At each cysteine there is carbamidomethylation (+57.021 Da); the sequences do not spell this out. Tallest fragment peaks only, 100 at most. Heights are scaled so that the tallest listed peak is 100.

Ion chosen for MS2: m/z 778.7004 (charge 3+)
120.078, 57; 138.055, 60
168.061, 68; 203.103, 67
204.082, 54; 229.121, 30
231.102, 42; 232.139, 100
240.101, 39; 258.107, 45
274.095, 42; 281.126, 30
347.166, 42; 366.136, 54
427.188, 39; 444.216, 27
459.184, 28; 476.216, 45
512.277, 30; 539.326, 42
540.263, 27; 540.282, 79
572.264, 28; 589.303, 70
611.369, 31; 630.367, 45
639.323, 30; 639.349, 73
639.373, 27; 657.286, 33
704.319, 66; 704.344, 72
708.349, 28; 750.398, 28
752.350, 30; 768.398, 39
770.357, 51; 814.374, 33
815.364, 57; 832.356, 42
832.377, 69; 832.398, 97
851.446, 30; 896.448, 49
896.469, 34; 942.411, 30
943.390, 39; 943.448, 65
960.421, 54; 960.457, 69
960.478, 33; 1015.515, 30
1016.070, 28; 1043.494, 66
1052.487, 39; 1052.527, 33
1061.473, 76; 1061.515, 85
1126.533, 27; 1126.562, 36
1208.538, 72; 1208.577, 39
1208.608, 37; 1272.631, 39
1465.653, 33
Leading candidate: TEPGGSQLVEQFTQQDLEDGR (99%)
Molecular formula: C97H152N28O39; Precursor error: +1.0 ppm; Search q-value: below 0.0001; Source protein: Chondroitin sulfate proteoglycan 4 (CSPG4, Q6UVK1); Protein positions: 2102-2122; Species: Homo sapiens; Order not fixed by the main ion series: T1-E2, P3-Q7, E10-Q11, G20-R21
Matched peaks:
ion	m/z
immonium F	120.08
a2	203.10
y2	232.14
y3	347.17
y4-NH3	459.18
y4	476.22
y5-NH3	572.26
y5	589.30
b7	657.29
y6	704.32
b8-H2O	752.35
b8	770.36
y7-H2O	814.37
y7-NH3	815.36
y7	832.38
y8-H2O	942.41
y8	960.42
y9-H2O	1043.49
y19(2+)	1052.49
y9	1061.47
b11	1126.53
y10	1208.54
y12	1465.65

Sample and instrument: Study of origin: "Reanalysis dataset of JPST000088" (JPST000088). The analysed material came from Homo sapiens. Human dermal fibroblast proteome digested, analysed without prefractionation on a two-meter-long monolithic silica C18 capillary column coupled to a TripleTOF 5600; searched with ProteinPilot, X!Tandem and Comet at 1% FDR. The sample was digested using trypsin. Data were collected on TripleTOF 5600.